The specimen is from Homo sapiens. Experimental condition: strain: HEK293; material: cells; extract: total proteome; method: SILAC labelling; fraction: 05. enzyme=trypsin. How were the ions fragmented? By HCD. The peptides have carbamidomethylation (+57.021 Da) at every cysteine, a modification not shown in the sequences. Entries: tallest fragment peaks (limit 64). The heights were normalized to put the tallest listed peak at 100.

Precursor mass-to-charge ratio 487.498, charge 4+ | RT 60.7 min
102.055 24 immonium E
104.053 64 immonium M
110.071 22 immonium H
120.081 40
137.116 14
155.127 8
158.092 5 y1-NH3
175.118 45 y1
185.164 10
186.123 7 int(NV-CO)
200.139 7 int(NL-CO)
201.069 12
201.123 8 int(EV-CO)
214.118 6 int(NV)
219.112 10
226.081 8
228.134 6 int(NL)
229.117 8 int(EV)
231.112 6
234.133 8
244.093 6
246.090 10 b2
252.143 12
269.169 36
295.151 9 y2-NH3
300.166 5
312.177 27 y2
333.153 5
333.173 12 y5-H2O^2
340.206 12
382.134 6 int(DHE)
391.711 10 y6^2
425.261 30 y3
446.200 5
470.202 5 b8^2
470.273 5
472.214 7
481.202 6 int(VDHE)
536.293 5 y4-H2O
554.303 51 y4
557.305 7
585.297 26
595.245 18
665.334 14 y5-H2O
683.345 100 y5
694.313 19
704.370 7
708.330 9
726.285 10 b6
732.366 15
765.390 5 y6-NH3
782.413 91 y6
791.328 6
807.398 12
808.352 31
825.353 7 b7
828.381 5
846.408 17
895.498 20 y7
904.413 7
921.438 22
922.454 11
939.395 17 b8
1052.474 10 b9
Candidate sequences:
  MNVDHEVNLLVEEIHR (prob. 99%)
Molecular formula: C83H135N25O27S
Calculated mass: 1945.9680 Da
Backbone bonds with an ion: 11 of 15
From protein: Costars family protein ABRACL (ABRACL, Q9P1F3)
Organism: Homo sapiens
Measured neutral mass: 1945.963 Da